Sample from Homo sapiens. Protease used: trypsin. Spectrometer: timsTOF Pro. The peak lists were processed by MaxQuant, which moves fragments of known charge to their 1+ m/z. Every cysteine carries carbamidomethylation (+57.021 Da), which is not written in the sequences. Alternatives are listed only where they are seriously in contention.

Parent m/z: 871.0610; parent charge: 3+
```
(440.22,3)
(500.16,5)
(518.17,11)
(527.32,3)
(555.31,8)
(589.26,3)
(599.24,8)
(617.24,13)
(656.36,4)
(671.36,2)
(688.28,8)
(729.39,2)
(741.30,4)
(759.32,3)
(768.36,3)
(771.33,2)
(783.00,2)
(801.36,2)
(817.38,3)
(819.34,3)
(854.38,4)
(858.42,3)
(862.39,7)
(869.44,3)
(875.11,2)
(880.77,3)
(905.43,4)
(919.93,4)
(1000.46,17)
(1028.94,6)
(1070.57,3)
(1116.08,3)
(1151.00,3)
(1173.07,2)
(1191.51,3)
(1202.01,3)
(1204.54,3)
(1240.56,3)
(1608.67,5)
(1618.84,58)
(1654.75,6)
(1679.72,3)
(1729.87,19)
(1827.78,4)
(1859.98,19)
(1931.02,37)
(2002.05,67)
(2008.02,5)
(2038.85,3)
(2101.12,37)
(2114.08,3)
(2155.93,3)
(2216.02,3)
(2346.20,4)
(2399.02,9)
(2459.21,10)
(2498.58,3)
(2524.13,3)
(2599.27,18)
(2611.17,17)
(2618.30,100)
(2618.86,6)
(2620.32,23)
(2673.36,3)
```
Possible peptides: no reliable match
Neutral mass: 2610.161 Da